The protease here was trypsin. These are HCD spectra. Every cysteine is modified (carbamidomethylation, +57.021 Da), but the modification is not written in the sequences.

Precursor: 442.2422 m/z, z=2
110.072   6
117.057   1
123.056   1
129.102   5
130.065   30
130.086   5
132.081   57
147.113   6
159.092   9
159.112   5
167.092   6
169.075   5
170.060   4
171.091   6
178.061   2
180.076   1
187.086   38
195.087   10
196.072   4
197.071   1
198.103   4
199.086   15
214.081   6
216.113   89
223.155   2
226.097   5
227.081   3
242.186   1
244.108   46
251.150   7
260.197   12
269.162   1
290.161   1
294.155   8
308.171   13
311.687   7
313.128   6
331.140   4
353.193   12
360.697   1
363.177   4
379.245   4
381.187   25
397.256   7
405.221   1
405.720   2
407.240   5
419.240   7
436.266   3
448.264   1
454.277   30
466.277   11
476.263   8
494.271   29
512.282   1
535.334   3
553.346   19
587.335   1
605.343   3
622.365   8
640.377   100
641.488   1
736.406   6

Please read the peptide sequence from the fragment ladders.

From precursor m/z 442.2422 and charge 2+, the neutral mass comes to 882.470 Da.

Here is the y series, read from the C-terminus and starting from water plus a proton (19.018):
y1 147.113: +128.095 = K
y2 260.197: +113.084 = L/I
y3 397.256: +137.059 = H
y4 454.277: +57.021 = G
y5 553.346: +99.069 = V
y6 640.377: +87.031 = S
From the final y ion to the full peptide (MH+): 243.10 = a gap that could be D + Q, or E + N, or G + W

Series: b; read from: N-terminus; start: a proton (1.007):
b2 244.108: +243.101 = a gap that could be D + Q, or E + N, or G + W
b3 331.140: +87.032 = S

Partial sequence: [gap 243.101]SVGHLK. Any L could be I.

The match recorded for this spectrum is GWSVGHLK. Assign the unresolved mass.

- GW: calculated 243.101, observed 243.101
Total: 882.471 Da calculated, 882.470 Da from the precursor.

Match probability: 0.99
Interpreted peaks:
H immonium: 110.072
y1-H2O: 129.102
y1-NH3: 130.086
y1: 147.113
W immonium: 159.092
internal GH-CO: 167.092
internal GH: 195.087
a2: 216.113
internal HL-CO: 223.155
b2-H2O: 226.097
y2-H2O: 242.186
b2: 244.108
internal HL: 251.150
y2: 260.197
internal VGH: 294.155
internal GHL: 308.171
y6-H2O++: 311.687
b3-H2O: 313.128
b3: 331.140
y3-H2O: 379.245
internal SVGH: 381.187
y3: 397.256
y7-NH3++: 405.221
internal VGHL: 407.240
y4-H2O: 436.266
y4: 454.277
y5: 553.346
y6-H2O: 622.365
y6: 640.377